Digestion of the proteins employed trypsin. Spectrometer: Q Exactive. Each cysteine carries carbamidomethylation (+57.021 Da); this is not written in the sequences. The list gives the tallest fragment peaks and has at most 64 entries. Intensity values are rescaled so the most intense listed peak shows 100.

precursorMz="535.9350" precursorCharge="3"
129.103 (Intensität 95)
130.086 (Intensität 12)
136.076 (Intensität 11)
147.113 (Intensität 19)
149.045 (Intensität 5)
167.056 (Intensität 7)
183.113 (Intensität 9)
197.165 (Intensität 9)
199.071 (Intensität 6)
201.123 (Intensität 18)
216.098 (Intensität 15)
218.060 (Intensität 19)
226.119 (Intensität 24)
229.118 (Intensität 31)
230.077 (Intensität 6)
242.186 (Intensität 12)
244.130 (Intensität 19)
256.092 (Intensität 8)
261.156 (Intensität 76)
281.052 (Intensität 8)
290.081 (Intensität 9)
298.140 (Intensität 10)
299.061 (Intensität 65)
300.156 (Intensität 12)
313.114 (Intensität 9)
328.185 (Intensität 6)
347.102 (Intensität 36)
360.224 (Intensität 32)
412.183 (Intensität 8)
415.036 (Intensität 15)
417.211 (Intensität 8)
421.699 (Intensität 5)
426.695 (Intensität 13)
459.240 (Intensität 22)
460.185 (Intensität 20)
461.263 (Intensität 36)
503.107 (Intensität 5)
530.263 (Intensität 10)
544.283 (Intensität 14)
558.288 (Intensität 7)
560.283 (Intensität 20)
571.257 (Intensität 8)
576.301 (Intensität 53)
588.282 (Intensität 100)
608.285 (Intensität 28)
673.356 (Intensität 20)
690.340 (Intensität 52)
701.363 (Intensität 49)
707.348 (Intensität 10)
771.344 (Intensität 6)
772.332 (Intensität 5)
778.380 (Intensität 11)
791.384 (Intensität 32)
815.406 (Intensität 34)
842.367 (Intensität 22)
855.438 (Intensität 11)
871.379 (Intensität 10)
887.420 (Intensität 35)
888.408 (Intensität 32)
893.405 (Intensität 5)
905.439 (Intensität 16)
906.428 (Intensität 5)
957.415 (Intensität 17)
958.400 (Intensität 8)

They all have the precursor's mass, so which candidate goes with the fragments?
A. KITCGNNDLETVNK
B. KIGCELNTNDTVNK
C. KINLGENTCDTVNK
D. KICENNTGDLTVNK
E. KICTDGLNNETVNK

Answer: B

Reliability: 99%
Matched peaks:
y(1)-H2O 129.103
y(1)-NH3 130.086
y(1) 147.113
int TV-H2O 183.113
int TV 201.123
int NT 216.098
int GC 218.060
int ND 230.077
b(2) 242.186
y(2)-NH3 244.130
y(2) 261.156
int CE 290.081
int GCE 347.102
y(3) 360.224
b(4) 459.240
int IGCE 460.185
p-NH3^3 530.263
y(5)-H2O 558.288
a(5) 560.283
b(5)-NH3 571.257
y(5) 576.301
b(5) 588.282
y(6) 690.340
b(6) 701.363
y(7) 791.384
b(7) 815.406
y(8)-H2O 887.420
y(8)-NH3 888.408
y(8) 905.439